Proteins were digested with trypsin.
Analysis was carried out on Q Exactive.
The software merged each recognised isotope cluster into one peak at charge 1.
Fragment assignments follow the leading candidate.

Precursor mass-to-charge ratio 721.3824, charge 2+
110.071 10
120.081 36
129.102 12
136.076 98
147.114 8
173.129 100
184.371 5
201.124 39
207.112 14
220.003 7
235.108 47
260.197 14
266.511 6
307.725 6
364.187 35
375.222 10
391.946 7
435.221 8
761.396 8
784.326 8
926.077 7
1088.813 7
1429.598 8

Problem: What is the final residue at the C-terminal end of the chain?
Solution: Lysine [K].

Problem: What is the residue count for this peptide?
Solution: A total of 13 residues.

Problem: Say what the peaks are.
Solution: 120.081 = immonium F | 129.102 = y1-H2O | 136.076 = immonium Y | 147.114 = y1 | 173.129 = a2 | 201.124 = b2 | 207.112 = int(YA-CO) | 235.108 = int(YA) | 260.197 = y2 | 364.187 = b3 | 375.222 = y3 | 435.221 = b4 | 761.396 = y7

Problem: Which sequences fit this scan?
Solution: SIYAVFGSEIDLK
Chance of being right: 0.99
Next best: nothing close

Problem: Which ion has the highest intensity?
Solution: Identity of m/z 173.129: a2 - the first 2 residues (SI), charge 1+, minus CO.

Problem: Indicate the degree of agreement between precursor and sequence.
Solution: theoretical_mz=721.3823; error=+0.1 ppm.